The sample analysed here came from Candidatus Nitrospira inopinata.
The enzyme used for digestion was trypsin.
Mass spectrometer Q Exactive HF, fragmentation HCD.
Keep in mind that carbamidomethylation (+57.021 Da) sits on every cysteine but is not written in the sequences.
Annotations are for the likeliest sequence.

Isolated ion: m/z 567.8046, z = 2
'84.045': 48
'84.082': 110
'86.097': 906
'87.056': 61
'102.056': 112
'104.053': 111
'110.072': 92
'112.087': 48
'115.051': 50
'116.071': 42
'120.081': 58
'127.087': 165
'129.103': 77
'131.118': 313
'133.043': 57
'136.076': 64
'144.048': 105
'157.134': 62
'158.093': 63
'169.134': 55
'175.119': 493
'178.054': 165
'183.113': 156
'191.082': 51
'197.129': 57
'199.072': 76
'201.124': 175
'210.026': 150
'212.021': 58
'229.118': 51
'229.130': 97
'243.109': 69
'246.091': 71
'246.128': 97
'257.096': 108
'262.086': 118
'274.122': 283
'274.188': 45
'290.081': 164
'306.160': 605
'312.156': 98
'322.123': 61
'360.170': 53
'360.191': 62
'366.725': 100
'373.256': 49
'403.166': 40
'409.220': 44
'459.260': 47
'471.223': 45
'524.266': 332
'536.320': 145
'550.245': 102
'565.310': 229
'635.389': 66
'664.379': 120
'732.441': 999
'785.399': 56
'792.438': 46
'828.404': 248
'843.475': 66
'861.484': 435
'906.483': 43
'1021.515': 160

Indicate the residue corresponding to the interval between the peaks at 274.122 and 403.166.
Gap 129.044: glutamate (E), residue mass 129.043.

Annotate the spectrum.
ion	m/z
y1 +R	175.119
y2 +V	274.188
y3 +V	373.256
y4 +Y	536.320
y5 +V	635.389
y6 +P	732.441
y6(2+)	366.725
y7 +E	861.484
y8 +C	1021.515
b2 +IC	274.122
b3 +E	403.166
y1-NH3	158.093
y7-H2O	843.475
a2	246.128
int PV-CO	169.134
int PV	197.129
int CE-CO	262.086
int CE	290.081
int PVY	360.191
int PVYV	459.260
imm E-H2O	84.045
imm L/I	86.097
imm E	102.056
imm R-NH3	112.087
imm C(cam)	133.043
imm Y	136.076

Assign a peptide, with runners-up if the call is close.
ICEPVYVVR
Estimated confidence: 99%
Other candidates: n/a